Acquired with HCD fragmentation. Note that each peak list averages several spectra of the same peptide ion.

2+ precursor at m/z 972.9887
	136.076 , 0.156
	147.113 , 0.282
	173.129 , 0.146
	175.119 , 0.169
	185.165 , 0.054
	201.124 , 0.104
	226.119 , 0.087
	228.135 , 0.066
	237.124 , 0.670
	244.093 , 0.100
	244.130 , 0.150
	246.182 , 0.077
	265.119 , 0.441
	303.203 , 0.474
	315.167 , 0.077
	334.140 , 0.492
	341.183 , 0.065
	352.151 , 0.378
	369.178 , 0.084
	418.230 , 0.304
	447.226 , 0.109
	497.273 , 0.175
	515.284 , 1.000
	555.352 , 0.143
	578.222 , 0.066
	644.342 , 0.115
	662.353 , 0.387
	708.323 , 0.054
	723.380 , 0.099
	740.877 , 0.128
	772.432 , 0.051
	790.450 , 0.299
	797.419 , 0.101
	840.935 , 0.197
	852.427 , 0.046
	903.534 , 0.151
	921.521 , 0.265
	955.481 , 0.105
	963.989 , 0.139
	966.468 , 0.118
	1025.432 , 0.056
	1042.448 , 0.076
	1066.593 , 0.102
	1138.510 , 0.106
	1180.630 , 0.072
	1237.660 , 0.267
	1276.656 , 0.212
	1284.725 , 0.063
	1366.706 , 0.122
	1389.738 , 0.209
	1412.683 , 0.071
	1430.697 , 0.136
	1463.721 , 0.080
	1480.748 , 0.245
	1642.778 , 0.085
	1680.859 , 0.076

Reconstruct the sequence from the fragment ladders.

Neutral precursor mass: 1943.963 Da, from m/z 972.9887 at charge 2+.

y series (read from the C-terminus; start 19.018, water plus a proton):
y1 147.113: +128.095 = K
y2 246.182: +99.069 = V
y3 303.203: +57.021 = G
y4 418.230: +115.027 = possibly D
y5 515.284: +97.054 = P
y6 662.353: +147.069 = F
y7 790.450: +128.097 = K
y8 903.534: +113.084 = L/I
y9 1066.593: +163.059 = Y
y10 1180.630: +114.037 = N
y11 1237.660: +57.030 = G
y12 1366.706: +129.046 = E
y13 1480.748: +114.042 = N
y15 1680.859: +200.111 = maybe L/I + S, or T + V; order not shown
From the end of the y ladder to the whole peptide (MH+): 264.11 = maybe T + Y; order not shown

From the N-terminus, the b series, with one proton (1.007) as its origin:
b2 265.119: +264.112 = maybe T + Y; order not shown
b3 352.151: +87.032 = S
b ion 708.323: +356.172 = an unassigned stretch
b ion 1042.448: +334.125 = an unassigned stretch
b ion 1430.697: +388.249 = an unassigned stretch
b ion 1642.778: +212.081 = maybe D + P; order not shown
From the final b ion to the full peptide (MH+, water subtracted): 284.18 = maybe K + R; order not shown

b 352.151 plus y 1480.748 differs from the neutral mass plus two protons by 113.08 = L/I

These singly charged ions give only part of the sequence: [gap 264.112]SLNEGNYLKFP[gap 115.027]GVK. Leu and Ile weigh the same, so both are written L.

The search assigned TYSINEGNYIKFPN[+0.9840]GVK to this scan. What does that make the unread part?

The gap of 264.112 is TY, calculated 264.111.
The gap of 115.027 is N[+0.9840], calculated 115.027.
Its calculated mass is 1943.963 Da, and the precursor gives 1943.963.

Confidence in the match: confident, 99%
Fragment matches: {"Y immonium": 136.076, "y1": 147.113, "internal SI-CO": 173.129, "internal SI": 201.124, "internal IN": 228.135, "a2": 237.124, "internal NE": 244.093, "y2": 246.182, "b2": 265.119, "y3": 303.203, "internal SIN": 315.167, "b3-H2O": 334.140, "b3": 352.151, "internal PN[+0.9840]GV": 369.178, "y4": 418.230, "b4-H2O": 447.226, "y5": 515.284, "y6": 662.353, "b6": 708.323, "y13++": 740.877, "y7": 790.450, "y14++": 797.419, "y15++": 840.935, "y8": 903.534, "precursor-H2O++": 963.989, "b9-NH3": 1025.432, "b9": 1042.448, "y9": 1066.593, "b10-NH3": 1138.510, "y10": 1180.630, "y11": 1237.660, "y12": 1366.706, "b12-H2O": 1412.683, "b12": 1430.697, "y13-NH3": 1463.721, "y13": 1480.748, "b14": 1642.778, "y15": 1680.859}